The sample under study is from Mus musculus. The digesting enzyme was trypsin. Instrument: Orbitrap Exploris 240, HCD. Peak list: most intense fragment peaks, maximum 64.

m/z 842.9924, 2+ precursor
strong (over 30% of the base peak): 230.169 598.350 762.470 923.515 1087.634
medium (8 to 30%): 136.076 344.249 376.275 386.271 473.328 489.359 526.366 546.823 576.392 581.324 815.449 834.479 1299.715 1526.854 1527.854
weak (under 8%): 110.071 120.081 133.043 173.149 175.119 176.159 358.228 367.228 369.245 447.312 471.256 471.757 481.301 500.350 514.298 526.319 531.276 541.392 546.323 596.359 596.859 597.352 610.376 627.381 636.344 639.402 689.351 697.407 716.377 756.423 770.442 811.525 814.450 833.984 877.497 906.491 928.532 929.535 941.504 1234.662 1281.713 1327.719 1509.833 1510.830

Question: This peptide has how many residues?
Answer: 10 residues.

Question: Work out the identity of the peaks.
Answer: {"cleaved tag": 230.169, "y1": 376.275, "b1": 386.271, "y2": 489.359, "y3": 576.392, "b3-NH3": 581.324, "b3": 598.350, "y4": 762.470, "p-H2O++": 833.984, "p-NH3++": 834.479, "y5": 877.497, "b6-NH3": 906.491, "b6": 923.515, "y7": 1087.634, "y9-H2O": 1281.713, "y9": 1299.715}

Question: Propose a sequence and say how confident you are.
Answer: [TMT6plex]-RPDPIDWSLK[TMT6plex]
Certainty: 0.99

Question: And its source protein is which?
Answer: Glycine amidinotransferase, mitochondrial (Gatm, Q9D964), residues 143 to 152.